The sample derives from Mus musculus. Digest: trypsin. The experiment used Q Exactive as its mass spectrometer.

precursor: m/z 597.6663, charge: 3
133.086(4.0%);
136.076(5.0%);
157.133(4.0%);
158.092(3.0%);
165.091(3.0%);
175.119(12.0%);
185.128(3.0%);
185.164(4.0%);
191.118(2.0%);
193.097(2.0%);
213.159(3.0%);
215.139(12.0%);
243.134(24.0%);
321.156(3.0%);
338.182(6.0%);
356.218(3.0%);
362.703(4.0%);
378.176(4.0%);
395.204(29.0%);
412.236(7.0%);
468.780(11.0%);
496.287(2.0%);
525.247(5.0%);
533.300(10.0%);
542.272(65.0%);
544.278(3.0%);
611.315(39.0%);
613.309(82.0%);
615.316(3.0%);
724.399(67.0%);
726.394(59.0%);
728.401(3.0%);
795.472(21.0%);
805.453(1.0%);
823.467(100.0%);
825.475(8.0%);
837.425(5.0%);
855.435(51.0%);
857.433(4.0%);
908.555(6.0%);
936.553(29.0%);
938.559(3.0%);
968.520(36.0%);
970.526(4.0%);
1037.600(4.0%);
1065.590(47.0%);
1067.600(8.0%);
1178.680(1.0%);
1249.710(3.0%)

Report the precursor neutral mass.
1789.977 Da, from (m/z − 1.00728) × 3.

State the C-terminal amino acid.
That is arginine (R).

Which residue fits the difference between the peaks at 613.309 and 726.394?
Subtraction gives 113.085, which matches the residue mass of leucine or isoleucine (L/I) (113.084).

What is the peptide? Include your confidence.
RPIEDLVLELAFGYR
Reliability: 99%

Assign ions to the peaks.
y1	175.119
y2	338.182
y3	395.204
y4	542.272
y5	613.309
y6	726.394
y7	855.435
y8	968.520
b4	496.287
b5	611.315
b6	724.399
b6++	362.703
b7	823.467
b7++	412.236
b8	936.553
b8++	468.780
b9	1065.590
b9++	533.300
b10	1178.680
b11	1249.710
y1-NH3	158.092
y2-NH3	321.156
y3-NH3	378.176
y4-NH3	525.247
y7-H2O	837.425
b7-H2O	805.453
a7	795.472
a8	908.555
a9	1037.600
LA-CO internal	157.133
LA internal	185.128
LV-CO internal	185.164
LV internal	213.159
IE-CO internal	215.139
IE internal	243.134
LEL internal	356.218
Y immonium	136.076

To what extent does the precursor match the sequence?
The calculated m/z equals 597.6648; accordingly, the error equals +2.5 ppm.

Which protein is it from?
Echinoderm microtubule-associated protein-like 5 (Eml5, Q8BQM8), residues 1366 to 1380.

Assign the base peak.
The ion b7 gives the peak at m/z 823.467; it corresponds to the first 7 residues (RPIEDLV), charge 1+.

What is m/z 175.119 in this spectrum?
Peak m/z 175.119 -> y1: the last residue (R), charge 1+.